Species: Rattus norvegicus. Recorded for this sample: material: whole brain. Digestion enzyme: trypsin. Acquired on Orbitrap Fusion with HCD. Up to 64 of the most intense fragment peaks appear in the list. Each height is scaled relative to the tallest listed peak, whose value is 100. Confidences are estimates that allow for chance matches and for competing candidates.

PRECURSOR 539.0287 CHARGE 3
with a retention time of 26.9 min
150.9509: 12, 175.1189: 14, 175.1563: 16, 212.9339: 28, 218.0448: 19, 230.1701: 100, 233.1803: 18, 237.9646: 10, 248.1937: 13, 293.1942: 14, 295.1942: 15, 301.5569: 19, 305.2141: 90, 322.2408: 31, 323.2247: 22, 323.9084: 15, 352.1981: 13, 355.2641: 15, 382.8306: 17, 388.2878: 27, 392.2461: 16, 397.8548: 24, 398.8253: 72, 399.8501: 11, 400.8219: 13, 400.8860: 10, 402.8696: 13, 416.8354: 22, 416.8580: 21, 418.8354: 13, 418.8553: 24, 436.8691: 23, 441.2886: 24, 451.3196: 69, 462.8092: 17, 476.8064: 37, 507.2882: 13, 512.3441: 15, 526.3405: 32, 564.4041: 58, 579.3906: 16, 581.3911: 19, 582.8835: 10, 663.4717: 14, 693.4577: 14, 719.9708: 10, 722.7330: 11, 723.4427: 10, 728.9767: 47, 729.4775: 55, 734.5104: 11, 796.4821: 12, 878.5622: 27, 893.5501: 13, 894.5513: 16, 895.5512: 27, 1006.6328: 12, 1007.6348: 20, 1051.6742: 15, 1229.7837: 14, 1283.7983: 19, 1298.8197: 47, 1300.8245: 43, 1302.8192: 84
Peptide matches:
1. [TMTpro]-K[TMTpro]GSAVLK[TMTpro] [98%]
Modifications: a TMTpro tag on the N-terminus, a TMTpro tag on K1 and a TMTpro tag on K7; Calculated monoisotopic mass: 1614.0650 Da; Error: -0.5 ppm; Matched intensity: 24%; Bond coverage: 5 of 6; From protein: GRIP1-associated protein 1 (Gripap1, Q9JHZ4); Residues: 602-608; Taxon: Rattus norvegicus; Observed mass: 1614.064 Da; Stretches of unproven order: G2-S3
Labelled peaks: 305.2141 [intact tag] | 441.2886 [b3++] | 451.3196 [y1] | 476.8064 [b4++] | 526.3405 [b5++] | 564.4041 [y2] | 582.8835 [b6++] | 663.4717 [y3] | 734.5104 [y4] | 878.5622 [y6] | 1051.6742 [b5]